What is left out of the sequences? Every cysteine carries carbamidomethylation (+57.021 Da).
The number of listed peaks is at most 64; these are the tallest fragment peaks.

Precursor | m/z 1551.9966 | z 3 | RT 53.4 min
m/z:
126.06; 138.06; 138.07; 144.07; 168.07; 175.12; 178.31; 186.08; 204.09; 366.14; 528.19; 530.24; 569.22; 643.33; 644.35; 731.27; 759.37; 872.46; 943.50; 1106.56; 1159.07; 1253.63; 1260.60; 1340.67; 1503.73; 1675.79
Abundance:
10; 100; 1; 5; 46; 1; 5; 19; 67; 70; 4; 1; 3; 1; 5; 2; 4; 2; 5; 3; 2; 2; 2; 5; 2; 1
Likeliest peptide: not identified
Measured neutral mass: 4652.968 Da

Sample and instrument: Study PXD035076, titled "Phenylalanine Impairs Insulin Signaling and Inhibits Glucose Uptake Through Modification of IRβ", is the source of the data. The sample under study is from Homo sapiens. FLAG-tagged insulin receptor expressed in HepG2 cells, anti-FLAG magnetic bead pulldown, on-bead trypsin digestion; data-dependent LC-MS/MS on Orbitrap Fusion Lumos with HCD, compared against synthetic standard peptides. Sample details: strain: HepG2; material: cells; genotype: ectopic expression of FLAG-tagged insulin receptor; extract: anti-FLAG immunoprecipitation of insulin receptor, on-bead trypsin digest. Proteins were digested with trypsin. Acquisition details: instrument Orbitrap Fusion Lumos, fragmentation HCD.